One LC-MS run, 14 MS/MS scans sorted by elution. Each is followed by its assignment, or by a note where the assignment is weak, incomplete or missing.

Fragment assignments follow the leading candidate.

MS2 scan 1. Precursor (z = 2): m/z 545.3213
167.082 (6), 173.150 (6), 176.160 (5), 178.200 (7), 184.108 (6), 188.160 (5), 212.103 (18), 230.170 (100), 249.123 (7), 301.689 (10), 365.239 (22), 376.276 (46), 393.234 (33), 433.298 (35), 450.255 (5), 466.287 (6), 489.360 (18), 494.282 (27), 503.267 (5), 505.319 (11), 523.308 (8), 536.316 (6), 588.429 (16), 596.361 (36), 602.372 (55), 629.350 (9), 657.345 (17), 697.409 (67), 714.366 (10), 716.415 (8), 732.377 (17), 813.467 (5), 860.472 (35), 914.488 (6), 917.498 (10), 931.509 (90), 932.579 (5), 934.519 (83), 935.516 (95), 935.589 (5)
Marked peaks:
376.276: y1 +K[TMT6plex]
489.360: y2 +I
588.429: y3 +V
714.366: b7
536.316: prec-H2O++
230.170: tag ion
Candidates:
* EGTDVVIK[TMT6plex] (low)

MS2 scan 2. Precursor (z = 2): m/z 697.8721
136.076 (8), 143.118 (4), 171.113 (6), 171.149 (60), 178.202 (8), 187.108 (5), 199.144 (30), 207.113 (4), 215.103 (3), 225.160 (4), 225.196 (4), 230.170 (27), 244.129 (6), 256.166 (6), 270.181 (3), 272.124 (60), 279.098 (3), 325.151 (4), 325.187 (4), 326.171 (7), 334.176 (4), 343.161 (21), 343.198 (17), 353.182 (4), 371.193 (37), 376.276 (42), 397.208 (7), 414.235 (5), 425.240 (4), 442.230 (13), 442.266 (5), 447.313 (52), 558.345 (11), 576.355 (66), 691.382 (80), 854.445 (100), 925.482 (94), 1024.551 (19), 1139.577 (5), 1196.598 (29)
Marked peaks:
376.276: y1 +K[TMT6plex]
447.313: y2 +A
576.355: y3 +E
691.382: y4 +D
854.445: y5 +Y
925.482: y6 +A
1024.551: y7 +V
1139.577: y8 +D
1196.598: y9 +G
199.144: b2 +VV
256.166: b3 +G
371.193: b4 +D
558.345: y3-H2O
353.182: b4-H2O
171.149: a2
343.198: a4
143.118: int(VA-CO)
171.113: int(VA)
187.108: int(DV-CO)
215.103: int(DV)
272.124: int(VGD)
279.098: int(YD)
334.176: int(VAY)
343.161: int(GDVA)
136.076: Imm-Y
230.170: tag ion
Candidates:
* VVGDVAYDEAK[TMT6plex] (very high)
Modifications: a TMT 6/10/11-plex tag on K11
Formula: C59[13C]4H100N13[15N]O21
Bonds covered: 9 of 10
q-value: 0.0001
Protein: C-1-tetrahydrofolate synthase, cytoplasmic (Mthfd1, Q922D8)
Residues whose order the peaks leave open: none

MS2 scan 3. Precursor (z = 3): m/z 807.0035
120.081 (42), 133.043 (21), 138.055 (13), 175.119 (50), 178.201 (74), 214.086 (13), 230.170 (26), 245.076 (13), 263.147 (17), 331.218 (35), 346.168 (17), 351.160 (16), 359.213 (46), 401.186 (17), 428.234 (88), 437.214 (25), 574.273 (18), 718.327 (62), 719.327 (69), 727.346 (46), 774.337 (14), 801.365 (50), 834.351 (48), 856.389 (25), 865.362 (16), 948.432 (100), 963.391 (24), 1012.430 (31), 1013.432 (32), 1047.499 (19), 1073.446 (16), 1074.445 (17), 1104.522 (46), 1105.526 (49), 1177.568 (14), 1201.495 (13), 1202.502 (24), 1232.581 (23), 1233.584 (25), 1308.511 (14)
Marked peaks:
175.119: y1 +R
437.214: y3 +FD
574.273: y4 +H
718.327: y6 +GS
865.362: y7 +M[Oxidation]
1012.430: y8 +F
359.213: b1 +[TMT6plex]-E
719.327: b4 +C[Carbamidomethyl]P[Oxidation]S
834.351: b5 +D
963.391: b6 +E
1308.511: b10
801.365: y7-CH4SO
948.432: y8-CH4SO
1047.499: y9-CH4SO
1104.522: y10-CH4SO
1232.581: y12-CH4SO
331.218: a1
120.081: Imm-F
133.043: Imm-C(cam)
230.170: tag ion
1013.432: y8 isotope
1105.526: y10-CH4SO isotope
1233.584: y12-CH4SO isotope
Candidates:
* [TMT6plex]-EC[Carbamidomethyl]P[Oxidation]SDEC[Carbamidomethyl]GAGVFM[Oxidation]GSHFDR (moderate)

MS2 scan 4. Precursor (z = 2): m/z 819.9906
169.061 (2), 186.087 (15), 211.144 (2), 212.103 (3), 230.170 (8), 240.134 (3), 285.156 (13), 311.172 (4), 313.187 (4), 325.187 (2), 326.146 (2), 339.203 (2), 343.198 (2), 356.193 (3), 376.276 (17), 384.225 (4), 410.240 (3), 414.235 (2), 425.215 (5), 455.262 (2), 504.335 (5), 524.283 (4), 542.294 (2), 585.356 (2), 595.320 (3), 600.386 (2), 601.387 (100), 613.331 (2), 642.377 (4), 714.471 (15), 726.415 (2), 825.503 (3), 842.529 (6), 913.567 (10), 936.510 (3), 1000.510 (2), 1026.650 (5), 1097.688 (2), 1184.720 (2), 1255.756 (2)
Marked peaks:
376.276: y1 +K[TMT6plex]
504.335: y2 +Q
601.387: y3 +P
714.471: y4 +I
842.529: y5 +Q
913.567: y6 +A
1026.650: y7 +L
1097.688: y8 +A
1184.720: y9 +S
1255.756: y10 +A
186.087: b2 +AN
285.156: b3 +V
384.225: b4 +V
455.262: b5 +A
542.294: b6 +S
613.331: b7 +A
726.415: b8 +L
825.503: y5-NH3
169.061: b2-NH3
524.283: b6-H2O
595.320: b7-H2O
211.144: int(IP)
313.187: int(NVV)
339.203: int(QIP)
343.198: int(ASAL)
410.240: int(AQIP)
230.170: tag ion
Candidates:
* ANVVASALAQIPQK[TMT6plex] (very high)
Modifications: a TMT 6/10/11-plex tag on K14
Formula: C70[13C]4H128N19[15N]O21
Bonds covered: 12 of 13
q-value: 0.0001
Protein: UDP-glucuronosyltransferase (Ugt2b1, Q8R084)
Residues whose order the peaks leave open: A1-N2

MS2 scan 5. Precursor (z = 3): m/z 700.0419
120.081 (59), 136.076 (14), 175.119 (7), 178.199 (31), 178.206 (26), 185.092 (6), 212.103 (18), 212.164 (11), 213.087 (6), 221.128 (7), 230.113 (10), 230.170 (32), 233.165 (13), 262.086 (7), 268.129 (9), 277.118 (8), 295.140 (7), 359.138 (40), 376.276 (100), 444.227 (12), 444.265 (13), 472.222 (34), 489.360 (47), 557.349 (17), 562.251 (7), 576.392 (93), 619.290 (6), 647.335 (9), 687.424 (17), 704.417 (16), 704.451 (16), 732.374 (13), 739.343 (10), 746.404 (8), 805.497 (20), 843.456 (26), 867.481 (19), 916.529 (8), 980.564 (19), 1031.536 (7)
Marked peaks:
376.276: y1 +K[TMT6plex]
489.360: y2 +I
576.392: y3 +S
704.451: y4 +Q
805.497: y5 +T
619.290: b5
732.374: b6 +L
687.424: y4-NH3
916.529: y6-H2O
233.165: a2
185.092: int(PS)
212.103: int(PN)
230.113: int(TQ)
262.086: int(NM[Oxidation])
277.118: int(FE)
359.138: int(PNM[Oxidation])
472.222: int(PNM[Oxidation]L)
562.251: int(PSTFE)
120.081: Imm-F
230.170: tag ion
Candidates:
* LFPNM[Oxidation]LPSTFETQSIK[TMT6plex] (high)
Modifications: oxidation on M5 and a TMT 6/10/11-plex tag on K16
Formula: C93[13C]4H153N20[15N]O28S
Bonds covered: 7 of 15
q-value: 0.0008
Protein: Mitochondrial proton/calcium exchanger protein (Letm1, Q9Z2I0)
Residues whose order the peaks leave open: L1-M5, P7-E11

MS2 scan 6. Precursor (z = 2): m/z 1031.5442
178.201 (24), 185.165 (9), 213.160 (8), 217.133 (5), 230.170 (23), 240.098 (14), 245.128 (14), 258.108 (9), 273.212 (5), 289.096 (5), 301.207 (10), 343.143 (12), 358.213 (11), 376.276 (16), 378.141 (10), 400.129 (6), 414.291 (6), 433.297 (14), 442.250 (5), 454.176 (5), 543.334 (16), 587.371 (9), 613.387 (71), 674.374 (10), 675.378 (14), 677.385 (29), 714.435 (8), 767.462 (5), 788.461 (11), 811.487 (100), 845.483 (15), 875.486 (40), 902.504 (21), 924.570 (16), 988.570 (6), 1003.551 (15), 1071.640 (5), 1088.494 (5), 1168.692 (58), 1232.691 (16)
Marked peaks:
376.276: y1 +K[TMT6plex]
433.297: y2 +G
677.385: y4 +PM[Oxidation]
875.486: y6 +PT
988.570: y7 +L
1232.691: y9 +PF
213.160: b2 +LV
613.387: y4-CH4SO
714.435: y5-CH4SO
811.487: y6-CH4SO
924.570: y7-CH4SO
1071.640: y8-CH4SO
1168.692: y9-CH4SO
185.165: a2
358.213: int(LPF)
230.170: tag ion
Candidates:
* LVEQC[Carbamidomethyl]SLPFLPTPM[Oxidation]GK[TMT6plex] (moderate)

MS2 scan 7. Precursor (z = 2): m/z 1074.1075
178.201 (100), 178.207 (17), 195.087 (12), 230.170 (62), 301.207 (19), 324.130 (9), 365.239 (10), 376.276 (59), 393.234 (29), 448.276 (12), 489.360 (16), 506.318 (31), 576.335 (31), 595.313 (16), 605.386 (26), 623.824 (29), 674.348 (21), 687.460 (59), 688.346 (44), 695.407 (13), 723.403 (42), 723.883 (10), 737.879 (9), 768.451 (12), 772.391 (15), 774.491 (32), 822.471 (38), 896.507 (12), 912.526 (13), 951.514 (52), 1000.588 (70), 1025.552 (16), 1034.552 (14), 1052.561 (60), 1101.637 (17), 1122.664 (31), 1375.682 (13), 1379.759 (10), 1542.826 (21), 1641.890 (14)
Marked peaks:
912.526: y8
1122.664: y10 +PI
1379.759: y12 +QE
1542.826: y13 +Y
1641.890: y14 +V
393.234: b1 +[TMT6plex]-Y
506.318: b2 +L
605.386: b3 +V
768.451: b4 +Y
896.507: b5 +Q
1025.552: b6 +E
365.239: a1
230.170: tag ion
Candidates:
* [TMT6plex]-YLVYQEPIPTAQLVQR (high)
Modifications: a TMT 6/10/11-plex tag on the N-terminus
Formula: C97[13C]4H160N23[15N]O27
Bonds covered: 7 of 15
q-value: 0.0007
Protein: Proteasome subunit alpha type-2 (Psma2, P49722)
Residues whose order the peaks leave open: P7-I8, P9-R16

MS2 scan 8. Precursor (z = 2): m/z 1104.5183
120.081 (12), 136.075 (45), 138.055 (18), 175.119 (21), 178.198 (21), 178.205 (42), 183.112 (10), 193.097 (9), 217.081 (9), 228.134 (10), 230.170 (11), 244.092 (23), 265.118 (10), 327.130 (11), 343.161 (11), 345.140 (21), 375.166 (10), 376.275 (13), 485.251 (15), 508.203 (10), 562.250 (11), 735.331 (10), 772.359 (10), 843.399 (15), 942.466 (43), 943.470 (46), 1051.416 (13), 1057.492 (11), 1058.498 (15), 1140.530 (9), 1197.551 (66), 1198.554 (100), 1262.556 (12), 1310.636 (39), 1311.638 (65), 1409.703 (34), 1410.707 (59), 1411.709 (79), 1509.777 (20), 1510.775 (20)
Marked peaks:
175.119: y1 +R
485.251: y3 +FY
772.359: y6 +ASE
843.399: y7 +A
942.466: y8 +V
1057.492: y9 +D
508.203: b5
735.331: b7 +QV
1140.530: y10-CH4SO
1197.551: y11-CH4SO
1310.636: y12-CH4SO
1409.703: y13-CH4SO
375.166: b4-H2O
120.081: Imm-F
136.075: Imm-Y
943.470: y8 isotope
Candidates:
* AGYTDQVVIGM[Oxidation]DVAASEFYR (high)
Modifications: oxidation on M11
Formula: C97H146N24O33S
Bonds covered: 8 of 19
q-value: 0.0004
Protein: Alpha-enolase (Eno1, P17182)
Residues whose order the peaks leave open: A1-D5, Q6-V7, V8-M11, A15-E17, F18-Y19

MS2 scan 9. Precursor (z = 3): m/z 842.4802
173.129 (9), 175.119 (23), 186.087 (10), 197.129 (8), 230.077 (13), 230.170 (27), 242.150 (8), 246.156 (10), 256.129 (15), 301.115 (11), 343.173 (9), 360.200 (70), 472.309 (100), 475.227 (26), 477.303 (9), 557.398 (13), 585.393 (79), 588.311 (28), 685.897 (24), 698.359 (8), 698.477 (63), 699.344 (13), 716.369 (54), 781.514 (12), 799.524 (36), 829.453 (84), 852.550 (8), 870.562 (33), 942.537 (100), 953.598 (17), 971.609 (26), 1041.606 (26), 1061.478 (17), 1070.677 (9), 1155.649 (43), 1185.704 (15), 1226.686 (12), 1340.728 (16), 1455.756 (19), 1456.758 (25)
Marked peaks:
175.119: y1 +R
246.156: y2 +A
360.200: y3 +N
475.227: y4 +D
588.311: y5 +I
716.369: y6 +Q
829.453: y7 +L
942.537: y8 +L
1041.606: y9 +V
1155.649: y10 +N
1226.686: y11 +A
1340.728: y12 +N
1455.756: y13 +D
472.309: b2 +NK[TMT6plex]
585.393: b3 +I
698.477: b4 +L
799.524: b5 +T
870.562: b6 +A
971.609: b7 +T
1070.677: b8 +V
1185.704: b9 +D
685.897: b11++ +NA
343.173: y3-NH3
698.359: y6-H2O
699.344: y6-NH3
781.514: b5-H2O
852.550: b6-H2O
953.598: b7-H2O
477.303: b7-H2O++
557.398: a3
186.087: int(NA)
230.077: int(DN)
242.150: int(LQ)
301.115: int(DNA)
230.170: tag ion
1456.758: y13 isotope
Candidates:
* NK[TMT6plex]ILTATVDNANVLLQIDNAR (very high)
Modifications: a TMT 6/10/11-plex tag on K2
Formula: C106[13C]4H190N31[15N]O35
Bonds covered: 19 of 20
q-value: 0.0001
Protein: Keratin, type I cytoskeletal 14 (KRT14, P02533)
Residues whose order the peaks leave open: N1-K2

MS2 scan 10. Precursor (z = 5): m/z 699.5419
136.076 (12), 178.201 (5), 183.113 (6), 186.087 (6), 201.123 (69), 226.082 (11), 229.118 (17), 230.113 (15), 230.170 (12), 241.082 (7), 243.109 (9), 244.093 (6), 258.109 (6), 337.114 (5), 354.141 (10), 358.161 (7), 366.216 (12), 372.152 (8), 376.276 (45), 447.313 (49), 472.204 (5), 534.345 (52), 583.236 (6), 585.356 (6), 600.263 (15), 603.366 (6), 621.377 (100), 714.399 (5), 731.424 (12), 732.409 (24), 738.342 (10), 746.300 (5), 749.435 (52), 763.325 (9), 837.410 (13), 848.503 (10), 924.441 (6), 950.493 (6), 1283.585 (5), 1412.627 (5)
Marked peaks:
376.276: y1 +K[TMT6plex]
447.313: y2 +A
534.345: y3 +S
621.377: y4 +S
749.435: y5 +Q
848.503: y6 +V
229.118: b2 +DI
358.161: b3 +E
472.204: b4 +N
600.263: b5 +Q
763.325: b6 +Y
603.366: y4-H2O
731.424: y5-H2O
732.409: y5-NH3
366.216: y5-H2O++
583.236: b5-NH3
746.300: b6-NH3
201.123: a2
186.087: int(GQ)
226.082: int(EN-H2O)
230.113: int(TQ)
243.109: int(NQ)
244.093: int(EN)
258.109: int(QE)
354.141: int(ENQ-H2O)
372.152: int(ENQ)
136.076: Imm-Y
230.170: tag ion
Candidates:
* DIENQYETQITQIEHEVSSSGQEVQSSAK[TMT6plex] (high)
Modifications: a TMT 6/10/11-plex tag on K29
Formula: C143[13C]4H234N39[15N]O58
Bonds covered: 11 of 28
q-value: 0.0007
Protein: Keratin, type I cytoskeletal 9 (KRT9, P35527)
Residues whose order the peaks leave open: D1-I2, E7-E23

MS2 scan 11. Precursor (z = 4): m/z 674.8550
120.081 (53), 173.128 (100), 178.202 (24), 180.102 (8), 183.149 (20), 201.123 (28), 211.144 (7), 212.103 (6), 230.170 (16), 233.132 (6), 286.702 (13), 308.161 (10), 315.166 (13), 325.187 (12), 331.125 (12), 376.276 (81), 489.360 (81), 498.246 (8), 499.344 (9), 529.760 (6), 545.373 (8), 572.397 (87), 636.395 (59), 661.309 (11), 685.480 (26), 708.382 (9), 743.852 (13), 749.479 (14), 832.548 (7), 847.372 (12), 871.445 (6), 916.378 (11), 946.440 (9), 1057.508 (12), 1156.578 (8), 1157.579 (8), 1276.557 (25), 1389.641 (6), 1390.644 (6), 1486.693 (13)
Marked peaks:
376.276: y1 +K[TMT6plex]
489.360: y2 +L
636.395: y3 +M[Oxidation]
749.479: y4 +I
201.123: b2 +SI
315.166: b3 +N
572.397: y3-CH4SO
685.480: y4-CH4SO
832.548: y5-CH4SO
173.128: a2
183.149: int(PL-CO)
211.144: int(PL)
212.103: int(NP)
325.187: int(INP)
331.125: int(TND)
120.081: Imm-F
230.170: tag ion
Candidates:
* SINPLGGFVHYGEVTNDFIM[Oxidation]LK[TMT6plex] (high)
Modifications: oxidation on M20 and a TMT 6/10/11-plex tag on K22
Formula: C121[13C]4H191N28[15N]O35S
Bonds covered: 6 of 21
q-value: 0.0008
Residues whose order the peaks leave open: S1-I2, P4-F18

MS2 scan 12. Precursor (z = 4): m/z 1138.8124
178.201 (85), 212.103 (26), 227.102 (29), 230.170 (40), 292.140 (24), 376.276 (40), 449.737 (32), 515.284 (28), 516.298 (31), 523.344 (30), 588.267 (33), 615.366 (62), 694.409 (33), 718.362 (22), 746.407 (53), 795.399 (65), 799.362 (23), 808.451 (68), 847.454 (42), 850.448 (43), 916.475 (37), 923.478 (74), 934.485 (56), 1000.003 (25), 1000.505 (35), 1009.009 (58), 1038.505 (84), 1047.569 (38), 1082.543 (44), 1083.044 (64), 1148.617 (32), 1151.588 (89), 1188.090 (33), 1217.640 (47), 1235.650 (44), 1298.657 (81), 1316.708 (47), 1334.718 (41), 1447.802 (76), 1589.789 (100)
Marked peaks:
376.276: y1 +K[TMT6plex]
523.344: y2 +F
694.409: y4 +GN
808.451: y5 +N
923.478: y6 +D
1038.505: y7 +D
1151.588: y8 +L
1298.657: y9 +F
718.362: y10++ +H
1589.789: y12 +PG
795.399: y12++
516.298: b3 +[TMT6plex]-GTQ
615.366: b4 +V
746.407: b5 +M
847.454: b6 +T
934.485: b7 +S
1047.569: b8 +L
1148.617: b9 +T
1235.650: b10 +S
1334.718: b11 +V
1447.802: b12 +L
850.448: b14++ +HD
1009.009: b17++ +STE
1082.543: b18++ +F
1188.090: b20++ +PN
916.475: b7-H2O
1217.640: b10-H2O
1316.708: b11-H2O
1000.003: b17-H2O++
212.103: int(PN)
227.102: int(PE)
292.140: int(PGH)
588.267: int(PEVFD)
230.170: tag ion
1000.505: b17-H2O++ isotope
1083.044: b18++ isotope
Candidates:
* [TMT6plex]-GTQVMTSLTSVLHDSTEFPNPEVFDPGHFLDDNGNFK[TMT6plex] selected as M+1 (very high)
Modifications: a TMT 6/10/11-plex tag on the N-terminus and a TMT 6/10/11-plex tag on K37
Formula: C197[13C]8H306N48[15N]2O65S
Bonds covered: 24 of 36
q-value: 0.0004
Residues whose order the peaks leave open: G1-Q3, H13-D14, S15-E17, P19-N20, P21-D25, P26-G27, G34-N35

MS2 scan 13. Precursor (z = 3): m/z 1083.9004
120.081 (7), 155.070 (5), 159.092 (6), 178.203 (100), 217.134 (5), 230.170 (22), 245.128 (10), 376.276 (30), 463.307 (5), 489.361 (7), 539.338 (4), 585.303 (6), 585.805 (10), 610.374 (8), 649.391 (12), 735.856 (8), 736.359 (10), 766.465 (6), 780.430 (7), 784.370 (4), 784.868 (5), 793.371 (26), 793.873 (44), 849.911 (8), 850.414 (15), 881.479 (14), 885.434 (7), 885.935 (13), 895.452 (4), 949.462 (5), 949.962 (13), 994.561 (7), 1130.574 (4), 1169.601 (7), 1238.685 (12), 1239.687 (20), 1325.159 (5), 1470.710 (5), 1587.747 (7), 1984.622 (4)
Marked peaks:
376.276: y1 +K[TMT6plex]
489.361: y2 +I
649.391: y3 +C[Carbamidomethyl]
780.430: y4 +M
881.479: y5 +T
994.561: y6 +L
1238.685: y8 +PF
1169.601: b8
585.303: b8++
1470.710: b10 +WD
735.856: b10++
793.371: b11++ +D
849.911: b12++ +L
885.434: b13++ +A
949.462: b14++ +Q
784.370: b11-H2O++
120.081: Imm-F
159.092: Imm-W
230.170: tag ion
585.805: b8++ isotope
736.359: b10++ isotope
784.868: b11-H2O++ isotope
793.873: b11++ isotope
850.414: b12++ isotope
885.935: b13++ isotope
949.962: b14++ isotope
1239.687: y8 isotope
Candidates:
* [TMT6plex]-GREPEEIEWDDLAQLPFLTMC[Carbamidomethyl]IK[TMT6plex] selected as M+1 (very high)
Modifications: a TMT 6/10/11-plex tag on the N-terminus, carbamidomethylation on C21 and a TMT 6/10/11-plex tag on K23
Formula: C140[13C]8H232N32[15N]2O43S2
Bonds covered: 13 of 22
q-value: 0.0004
Protein: Leukotriene-B4 omega-hydroxylase 3 (Cyp4f14, Q9EP75)
Residues whose order the peaks leave open: G1-E8, W9-D10, P16-F17

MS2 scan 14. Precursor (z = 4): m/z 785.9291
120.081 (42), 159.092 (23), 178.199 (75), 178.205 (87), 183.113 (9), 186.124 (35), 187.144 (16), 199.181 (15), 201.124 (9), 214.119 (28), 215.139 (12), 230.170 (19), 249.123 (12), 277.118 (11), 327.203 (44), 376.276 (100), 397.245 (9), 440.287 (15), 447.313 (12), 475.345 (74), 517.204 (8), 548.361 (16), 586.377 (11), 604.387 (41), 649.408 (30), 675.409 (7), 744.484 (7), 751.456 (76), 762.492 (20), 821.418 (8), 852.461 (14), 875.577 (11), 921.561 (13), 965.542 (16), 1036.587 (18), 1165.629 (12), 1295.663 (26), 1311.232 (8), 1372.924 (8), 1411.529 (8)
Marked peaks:
376.276: y1 +K[TMT6plex]
475.345: y2 +V
604.387: y3 +E
751.456: y4 +F
921.561: y6 +GI
1036.587: y7 +D
1165.629: y8 +E
214.119: b2 +NV
327.203: b3 +L
440.287: b4 +I
586.377: y3-H2O
186.124: a2
183.113: int(SI-H2O)
187.144: int(LT-CO)
201.124: int(SI)
215.139: int(LT)
249.123: int(TF)
277.118: int(FE)
120.081: Imm-F
230.170: tag ion
Candidates:
* NVLIFDLGGGTFDVSILTIEDGIFEVK[TMT6plex] (high)
Modifications: a TMT 6/10/11-plex tag on K27
Formula: C143[13C]4H231N30[15N]O44
Bonds covered: 10 of 26
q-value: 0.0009
Residues whose order the peaks leave open: N1-V2, F5-I19, G22-I23

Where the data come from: Taxon: Mus musculus. Conditions of this sample: run type: fraction series; material: liver; genotype: Hlcs floxed; time: 24 h fasted; tmt mix: eGFP-injected control and iCre-injected Hlcs liver knockout; fraction: 7. Proteolysis was carried out with trypsin. Fragmentation by HCD; spectra measured on Orbitrap Fusion Lumos.